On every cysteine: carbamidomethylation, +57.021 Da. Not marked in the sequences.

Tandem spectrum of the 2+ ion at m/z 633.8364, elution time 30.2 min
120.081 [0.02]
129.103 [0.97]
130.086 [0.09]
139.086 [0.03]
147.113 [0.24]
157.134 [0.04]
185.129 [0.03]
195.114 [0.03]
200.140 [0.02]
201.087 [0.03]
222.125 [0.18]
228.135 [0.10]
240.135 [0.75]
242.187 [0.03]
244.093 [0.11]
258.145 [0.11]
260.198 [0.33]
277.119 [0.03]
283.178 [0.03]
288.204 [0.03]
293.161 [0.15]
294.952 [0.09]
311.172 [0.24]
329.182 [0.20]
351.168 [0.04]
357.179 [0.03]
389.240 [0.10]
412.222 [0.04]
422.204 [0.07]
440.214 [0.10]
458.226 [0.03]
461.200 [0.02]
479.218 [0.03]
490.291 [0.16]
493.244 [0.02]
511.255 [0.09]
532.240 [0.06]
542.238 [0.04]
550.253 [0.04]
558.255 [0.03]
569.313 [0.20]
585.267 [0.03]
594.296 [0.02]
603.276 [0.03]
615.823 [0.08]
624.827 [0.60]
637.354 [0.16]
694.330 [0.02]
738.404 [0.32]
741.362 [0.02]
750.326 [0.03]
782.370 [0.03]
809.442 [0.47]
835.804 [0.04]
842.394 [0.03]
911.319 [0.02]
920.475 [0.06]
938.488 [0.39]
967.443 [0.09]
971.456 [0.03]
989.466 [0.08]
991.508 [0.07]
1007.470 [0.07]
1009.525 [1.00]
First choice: EKAQ[Deamidated]ATFTEIK
Estimated probability: 99%
Molecular formula: C56H91N13O20
Calculated mass: 1265.6503 Da
Error: +6.2 ppm
Source protein: Complexin-4 (CPLX4, Q7Z7G2)
Protein positions: 140-150
Taxon: Homo sapiens
Order not fixed by the main ion series: none
Annotated peaks: 120.081 (Imm-F); 129.103 (y1-H2O); 130.086 (y1-NH3); 147.113 (y1); 200.140 (internal-KA); 201.087 (internal-AQ[Deamidated]); 240.135 (b2-H2O); 242.187 (y2-H2O); 258.145 (b2); 260.198 (y2); 311.172 (b3-H2O); 329.182 (b3); 389.240 (y3); 440.214 (b4-H2O); 458.226 (b4); 479.218 (internal-TFTE); 490.291 (y4); 511.255 (b5-H2O); 569.313 (y10 2+); 624.827 (prec-H2O 2+); 637.354 (y5); 738.404 (y6); 809.442 (y7); 920.475 (y8-H2O); 938.488 (y8); 989.466 (b9-H2O); 991.508 (y9-H2O); 1007.470 (b9); 1009.525 (y9)

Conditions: In terms of species, the sample is from Homo sapiens. Proteins were proteolysed with trypsin. Fragmented using HCD.